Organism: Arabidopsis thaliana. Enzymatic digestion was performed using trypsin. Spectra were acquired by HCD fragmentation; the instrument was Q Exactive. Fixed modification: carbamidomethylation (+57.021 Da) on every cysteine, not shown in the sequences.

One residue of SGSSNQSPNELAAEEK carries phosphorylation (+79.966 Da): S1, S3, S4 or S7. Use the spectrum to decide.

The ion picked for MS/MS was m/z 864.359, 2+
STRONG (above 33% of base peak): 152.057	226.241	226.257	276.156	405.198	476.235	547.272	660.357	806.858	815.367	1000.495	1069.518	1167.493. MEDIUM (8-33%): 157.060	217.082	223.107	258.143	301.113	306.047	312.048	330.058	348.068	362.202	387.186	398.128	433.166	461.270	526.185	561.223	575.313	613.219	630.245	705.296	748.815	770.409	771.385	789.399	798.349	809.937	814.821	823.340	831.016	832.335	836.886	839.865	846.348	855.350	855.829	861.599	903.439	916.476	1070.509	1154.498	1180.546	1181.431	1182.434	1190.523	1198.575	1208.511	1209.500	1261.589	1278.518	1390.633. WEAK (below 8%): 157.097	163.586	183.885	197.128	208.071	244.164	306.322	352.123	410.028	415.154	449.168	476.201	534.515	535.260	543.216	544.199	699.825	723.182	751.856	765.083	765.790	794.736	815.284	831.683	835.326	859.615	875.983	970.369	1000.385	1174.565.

S7 is the site: SGSSNQS[+79.9663]PNELAAEEK. S7 accounts for b_6 at 561.223, y_12++ at 705.296 and y_10 at 1167.493, which S4 cannot do. It is S7, and not S3, that fits b_6 at 561.223, y_12++ at 705.296 and y_10 at 1167.493. Looking at b_6 at 561.223, y_12++ at 705.296 and y_10 at 1167.493, the match is with S7, not with S1.

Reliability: 0.99
Peak assignments: y_2-H2O = 258.14; y_2 = 276.16; b_4-H2O = 301.11; y_3-H2O = 387.19; y_3 = 405.20; b_5-H2O = 415.15; b_5 = 433.17; y_4 = 476.24; y_10-H3PO4++ = 535.26; b_6-H2O = 543.22; b_6-NH3 = 544.20; y_5 = 547.27; b_6 = 561.22; b_7-H3PO4 = 630.25; y_6 = 660.36; y_13-H3PO4++ = 699.83; y_12++ = 705.30; y_13++ = 748.82; y_7-H2O = 771.39; y_7 = 789.40; precursor-H3PO4++ = 815.37; precursor-H2O++ = 855.35; y_8 = 903.44; y_9 = 1000.50; y_10-H3PO4 = 1069.52; b_12-H3PO4 = 1154.50; y_10 = 1167.49; y_11-NH3 = 1278.52